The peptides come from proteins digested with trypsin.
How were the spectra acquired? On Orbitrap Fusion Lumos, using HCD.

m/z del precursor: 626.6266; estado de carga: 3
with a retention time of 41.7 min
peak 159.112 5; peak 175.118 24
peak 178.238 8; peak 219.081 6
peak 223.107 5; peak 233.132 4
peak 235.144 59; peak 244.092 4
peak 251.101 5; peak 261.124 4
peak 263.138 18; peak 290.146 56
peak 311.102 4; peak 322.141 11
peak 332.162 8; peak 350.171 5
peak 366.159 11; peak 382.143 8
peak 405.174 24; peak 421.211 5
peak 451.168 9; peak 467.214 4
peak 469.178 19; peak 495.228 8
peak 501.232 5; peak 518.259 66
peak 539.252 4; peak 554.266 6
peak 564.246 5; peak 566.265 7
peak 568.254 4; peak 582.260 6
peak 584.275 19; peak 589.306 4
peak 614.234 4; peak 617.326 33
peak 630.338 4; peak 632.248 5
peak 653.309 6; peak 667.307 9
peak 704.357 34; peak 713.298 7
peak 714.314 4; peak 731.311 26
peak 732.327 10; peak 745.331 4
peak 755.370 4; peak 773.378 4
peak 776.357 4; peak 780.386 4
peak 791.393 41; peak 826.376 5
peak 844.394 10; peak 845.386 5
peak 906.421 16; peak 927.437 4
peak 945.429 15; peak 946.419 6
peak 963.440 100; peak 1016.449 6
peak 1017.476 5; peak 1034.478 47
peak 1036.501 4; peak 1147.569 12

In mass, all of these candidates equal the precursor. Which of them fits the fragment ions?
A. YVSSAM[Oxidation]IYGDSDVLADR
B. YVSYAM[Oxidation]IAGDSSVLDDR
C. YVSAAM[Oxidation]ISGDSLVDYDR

Choice B (YVSYAM[Oxidation]IAGDSSVLDDR). Looking at matched b and y ions, we get 4 for A, 16 for B and 7 for C.

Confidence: very strong, 99%
Peak labels:
y1+: 175.118
int AM[Oxidation]: 219.081
a2+: 235.144
int AGD: 244.092
b2+: 263.138
y2+: 290.146
int SYA: 322.141
b3-H2O+: 332.162
b3+: 350.171
int YAM[Oxidation]: 382.143
y3+: 405.174
int VSYA: 421.211
int SYAM[Oxidation]: 469.178
b4-H2O+: 495.228
y4-NH3+: 501.232
y4+: 518.259
y15+++: 539.252
b5-H2O+: 566.265
b5+: 584.275
y5+: 617.326
b6-CH4SO+: 667.307
y6+: 704.357
b6-H2O+: 713.298
b6+: 731.311
y7-H2O+: 773.378
y7+: 791.393
b7-H2O+: 826.376
b7+: 844.394
y8+: 906.421
y9-H2O+: 945.429
y9-NH3+: 946.419
y9+: 963.440
y10+: 1034.478
y11+: 1147.569